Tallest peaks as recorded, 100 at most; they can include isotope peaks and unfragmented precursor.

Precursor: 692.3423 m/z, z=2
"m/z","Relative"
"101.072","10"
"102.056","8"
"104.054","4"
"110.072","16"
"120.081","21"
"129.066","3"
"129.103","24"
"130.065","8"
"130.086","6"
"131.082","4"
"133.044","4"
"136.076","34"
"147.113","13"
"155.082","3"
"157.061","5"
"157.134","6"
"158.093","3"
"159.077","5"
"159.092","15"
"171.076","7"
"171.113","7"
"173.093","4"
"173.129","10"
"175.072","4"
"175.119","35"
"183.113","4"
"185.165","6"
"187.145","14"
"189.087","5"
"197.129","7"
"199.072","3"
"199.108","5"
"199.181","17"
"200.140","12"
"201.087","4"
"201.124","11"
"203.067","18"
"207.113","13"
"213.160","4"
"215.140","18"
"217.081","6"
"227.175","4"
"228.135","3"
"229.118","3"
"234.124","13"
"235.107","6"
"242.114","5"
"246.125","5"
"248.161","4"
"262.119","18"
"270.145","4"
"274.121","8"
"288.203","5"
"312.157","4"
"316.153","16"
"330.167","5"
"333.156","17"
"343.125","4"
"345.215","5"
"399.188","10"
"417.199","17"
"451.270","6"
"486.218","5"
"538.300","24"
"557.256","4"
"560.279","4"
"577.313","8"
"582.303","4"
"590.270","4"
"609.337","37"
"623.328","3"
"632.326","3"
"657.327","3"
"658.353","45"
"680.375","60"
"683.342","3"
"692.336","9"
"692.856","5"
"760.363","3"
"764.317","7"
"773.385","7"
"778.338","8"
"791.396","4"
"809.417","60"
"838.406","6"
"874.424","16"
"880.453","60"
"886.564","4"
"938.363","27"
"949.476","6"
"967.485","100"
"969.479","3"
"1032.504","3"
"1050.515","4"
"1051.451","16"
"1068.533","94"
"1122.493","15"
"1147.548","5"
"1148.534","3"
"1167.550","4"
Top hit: SDITSAEAASYLR, near certain, 99%
Mods: none
Formula: C58H94N16O23
Monoisotopic mass: 1382.6678 Da
Intensity explained: 57%
Taxon: Trypanosoma brucei
Identified fragments:
mz,ion
102.056,Imm-E
131.082,int(SA-CO)
136.076,Imm-Y
158.093,y1-NH3
159.077,int(SA)
171.076,int(TS-H2O)
173.093,int(AE-CO)
175.072,a2
175.119,y1
187.145,int(IT-CO)
189.087,int(TS)
197.129,int(IT-H2O)
201.087,int(AE)
201.124,int(DI-CO)
203.067,b2
215.140,int(IT)
229.118,int(DI)
288.203,y2
312.157,int(DIT-H2O)
316.153,b3
330.167,int(DIT)
399.188,b4-H2O
417.199,b4
451.270,y3
486.218,b5-H2O
538.300,y4
557.256,b6-H2O
582.303,y11-H2O 2+
609.337,y5
680.375,y6
683.342,parent-H2O 2+
809.417,y7
880.453,y8
949.476,y9-H2O
967.485,y9
1050.515,y10-H2O
1068.533,y10

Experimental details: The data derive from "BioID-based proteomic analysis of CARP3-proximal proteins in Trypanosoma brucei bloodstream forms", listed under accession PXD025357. In terms of species, the sample is from Trypanosoma brucei. Sample details: material: cells; time: bloodstream form. Protease for the digest: trypsin. The mass spectrometer used for acquisition was Q Exactive. Fragment peaks have been charge-reduced to 1+ wherever their charge could be determined.